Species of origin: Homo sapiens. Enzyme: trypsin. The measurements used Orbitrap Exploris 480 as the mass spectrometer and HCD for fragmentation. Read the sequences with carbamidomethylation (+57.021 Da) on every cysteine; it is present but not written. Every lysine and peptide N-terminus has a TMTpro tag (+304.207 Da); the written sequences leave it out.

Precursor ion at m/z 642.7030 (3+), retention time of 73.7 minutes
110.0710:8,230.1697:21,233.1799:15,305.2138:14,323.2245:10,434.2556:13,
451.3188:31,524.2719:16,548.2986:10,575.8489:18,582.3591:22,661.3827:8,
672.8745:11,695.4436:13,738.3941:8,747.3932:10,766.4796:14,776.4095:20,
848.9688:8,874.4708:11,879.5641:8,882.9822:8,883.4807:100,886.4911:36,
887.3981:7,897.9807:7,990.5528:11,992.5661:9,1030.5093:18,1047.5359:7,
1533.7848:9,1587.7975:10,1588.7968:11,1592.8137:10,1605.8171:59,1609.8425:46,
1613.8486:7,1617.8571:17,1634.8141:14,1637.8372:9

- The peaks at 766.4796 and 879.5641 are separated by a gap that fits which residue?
  Observed 113.0845, residue mass 113.0841, matched to leucine or isoleucine (L/I).

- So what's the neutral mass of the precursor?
  1925.087 Da [(m/z − 1.00728) × 3].

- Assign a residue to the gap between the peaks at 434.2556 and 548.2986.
  The gap amounts to 114.0430; the matching residue is asparagine (N) at residue mass 114.0429.

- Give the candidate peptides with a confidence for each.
  ENLDRDIALMK, 99%

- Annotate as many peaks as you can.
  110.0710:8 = unassigned,230.1697:21 = unassigned,233.1799:15 = unassigned,305.2138:14 = tag ion,323.2245:10 = unassigned,434.2556:13 = b1,
451.3188:31 = y1,524.2719:16 = b6 2+,548.2986:10 = b2,575.8489:18 = y7 2+,582.3591:22 = y2,661.3827:8 = b3,
672.8745:11 = b9 2+,695.4436:13 = y3,738.3941:8 = b10 2+,747.3932:10 = unassigned,766.4796:14 = y4,776.4095:20 = b4,
848.9688:8 = unassigned,874.4708:11 = unassigned,879.5641:8 = y5,882.9822:8 = unassigned,883.4807:100 = unassigned,886.4911:36 = unassigned,
887.3981:7 = unassigned,897.9807:7 = unassigned,990.5528:11 = unassigned,992.5661:9 = unassigned,1030.5093:18 = b6-NH3,1047.5359:7 = b6,
1533.7848:9 = unassigned,1587.7975:10 = unassigned,1588.7968:11 = unassigned,1592.8137:10 = unassigned,1605.8171:59 = unassigned,1609.8425:46 = unassigned,
1613.8486:7 = unassigned,1617.8571:17 = unassigned,1634.8141:14 = unassigned,1637.8372:9 = unassigned